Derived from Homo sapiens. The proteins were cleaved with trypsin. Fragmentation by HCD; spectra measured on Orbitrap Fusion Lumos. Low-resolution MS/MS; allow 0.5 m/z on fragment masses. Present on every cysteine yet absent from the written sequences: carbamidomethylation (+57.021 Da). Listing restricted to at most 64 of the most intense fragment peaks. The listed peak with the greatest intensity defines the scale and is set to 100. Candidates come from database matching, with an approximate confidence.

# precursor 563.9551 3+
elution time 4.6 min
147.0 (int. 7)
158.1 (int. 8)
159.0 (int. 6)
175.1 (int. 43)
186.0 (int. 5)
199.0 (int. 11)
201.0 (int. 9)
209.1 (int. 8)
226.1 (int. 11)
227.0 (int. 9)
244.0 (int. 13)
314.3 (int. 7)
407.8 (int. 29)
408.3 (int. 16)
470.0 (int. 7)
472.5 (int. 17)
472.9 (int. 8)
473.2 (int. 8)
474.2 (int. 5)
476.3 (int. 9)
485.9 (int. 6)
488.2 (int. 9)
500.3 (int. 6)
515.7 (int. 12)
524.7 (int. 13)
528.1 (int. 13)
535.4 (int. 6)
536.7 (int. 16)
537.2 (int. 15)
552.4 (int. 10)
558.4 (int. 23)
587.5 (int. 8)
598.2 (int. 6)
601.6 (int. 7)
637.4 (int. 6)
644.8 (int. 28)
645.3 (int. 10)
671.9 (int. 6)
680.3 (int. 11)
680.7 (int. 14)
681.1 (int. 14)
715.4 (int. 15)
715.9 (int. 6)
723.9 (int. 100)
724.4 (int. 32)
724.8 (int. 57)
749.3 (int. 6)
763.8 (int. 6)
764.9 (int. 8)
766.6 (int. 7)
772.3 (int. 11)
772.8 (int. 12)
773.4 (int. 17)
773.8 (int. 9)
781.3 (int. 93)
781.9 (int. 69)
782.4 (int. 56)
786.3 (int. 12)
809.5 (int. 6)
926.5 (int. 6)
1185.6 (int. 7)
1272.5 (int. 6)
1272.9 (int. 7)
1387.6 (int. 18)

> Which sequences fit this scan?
{"KDSASEEEARVGAGKR": 0.99}

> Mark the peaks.
175.1 (y1); 488.2 (y5); 587.5 (y6); 407.8 (y8++); 472.5 (y9++); 536.7 (y10++); 644.8 (y12++); 680.7 (y13++); 723.9 (y14++); 781.3 (y15++); 244.0 (b2); 552.4 (b10++); 1387.6 (b14); 158.1 (y1-NH3); 926.5 (y9-NH3); 226.1 (b2-H2O); 749.3 (b15-H2O++); 772.8 (y15-NH3++ or y15-H2O++)

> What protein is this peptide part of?
Cell growth-regulating nucleolar protein (LYAR, Q9NX58), residues 256 to 271.